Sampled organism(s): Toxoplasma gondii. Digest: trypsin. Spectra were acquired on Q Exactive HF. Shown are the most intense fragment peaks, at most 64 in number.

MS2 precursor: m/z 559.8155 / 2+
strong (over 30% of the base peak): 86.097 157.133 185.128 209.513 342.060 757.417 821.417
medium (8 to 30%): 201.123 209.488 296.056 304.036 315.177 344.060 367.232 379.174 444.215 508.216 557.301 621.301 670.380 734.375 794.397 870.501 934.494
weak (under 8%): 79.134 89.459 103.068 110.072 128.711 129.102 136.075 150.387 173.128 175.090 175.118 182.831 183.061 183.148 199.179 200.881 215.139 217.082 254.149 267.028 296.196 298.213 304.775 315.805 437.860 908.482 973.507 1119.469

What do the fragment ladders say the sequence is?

Neutral precursor mass: 1117.616 Da, from m/z 559.8155 at charge 2+.

y series from the C-terminal end, starting value H2O + H+ (19.018):
y1 175.118: +156.100 = R
y3 379.174: +204.056 = a gap, perhaps G + M(+15.99)
y4 508.216: +129.042 = E
y5 621.301: +113.085 = L/I
y6 734.375: +113.074 = L/I
y7 821.417: +87.042 = S
y8 934.494: +113.077 = L/I
Taking the last y ion from MH+ leaves 184.13 = a gap, perhaps A + L/I

Reading the b ions from the N-terminus, with a proton (1.007) as the start:
b2 185.128: +184.121 = a gap, perhaps A + L/I
b3 298.213: +113.085 = L/I

Together the steps give <gap 184.121>LSLLE<gap 204.056>R, with each open stretch written as its mass. Mass does not tell L from I, so L stands for either.

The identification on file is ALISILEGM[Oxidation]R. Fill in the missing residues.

Gap 184.121 -> AL (184.121)
Gap 204.056 -> GM[Oxidation] (204.057)
The whole peptide comes to 1117.617 Da, against 1117.616 measured.

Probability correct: 99%
What each peak is: imm L/I = 86.097, a2+ = 157.133, y1+ = 175.118, b2+ = 185.128, b3+ = 298.213, y3-CH4SO+ = 315.177, b4-H2O+ = 367.232, y3+ = 379.174, y4-CH4SO+ = 444.215, y4+ = 508.216, y5-CH4SO+ = 557.301, y5+ = 621.301, y6+ = 734.375, y7-CH4SO+ = 757.417, y7+ = 821.417, y8-CH4SO+ = 870.501, y8+ = 934.494